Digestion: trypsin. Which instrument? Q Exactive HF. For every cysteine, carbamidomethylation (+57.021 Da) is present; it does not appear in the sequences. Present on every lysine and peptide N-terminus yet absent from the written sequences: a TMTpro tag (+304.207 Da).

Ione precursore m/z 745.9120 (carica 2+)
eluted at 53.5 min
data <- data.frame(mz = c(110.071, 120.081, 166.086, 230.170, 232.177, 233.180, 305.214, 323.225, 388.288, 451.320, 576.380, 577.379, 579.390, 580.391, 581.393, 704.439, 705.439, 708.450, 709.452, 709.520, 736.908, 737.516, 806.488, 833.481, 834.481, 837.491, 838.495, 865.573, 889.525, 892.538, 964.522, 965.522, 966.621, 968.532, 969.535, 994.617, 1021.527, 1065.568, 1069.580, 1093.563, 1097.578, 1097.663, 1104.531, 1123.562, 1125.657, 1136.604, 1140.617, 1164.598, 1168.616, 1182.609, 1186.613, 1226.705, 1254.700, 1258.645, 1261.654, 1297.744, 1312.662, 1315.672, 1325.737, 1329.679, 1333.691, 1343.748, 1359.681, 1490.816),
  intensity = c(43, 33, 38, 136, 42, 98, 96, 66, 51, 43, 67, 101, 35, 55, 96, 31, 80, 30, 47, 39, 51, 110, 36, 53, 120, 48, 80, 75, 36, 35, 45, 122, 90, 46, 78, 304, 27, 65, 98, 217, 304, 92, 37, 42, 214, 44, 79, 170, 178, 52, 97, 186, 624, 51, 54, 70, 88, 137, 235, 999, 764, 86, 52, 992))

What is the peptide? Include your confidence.
KQEMEAF (confidence 95%)

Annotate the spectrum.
{"166.086": "y1", "737.516": "b1", "865.573": "b2", "994.617": "b3", "1125.657": "b4", "1254.700": "b5", "1325.737": "b6", "709.520": "a1", "966.621": "a3", "1097.663": "a4", "1226.705": "a5", "1297.744": "a6", "736.908": "p-H2O²⁺", "1490.816": "p", "120.081": "imm(F)", "305.214": "whole tag"}

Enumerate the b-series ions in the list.
b1, b2, b3, b4, b5 and b6.

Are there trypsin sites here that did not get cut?
Number missed: 1, directly after K1.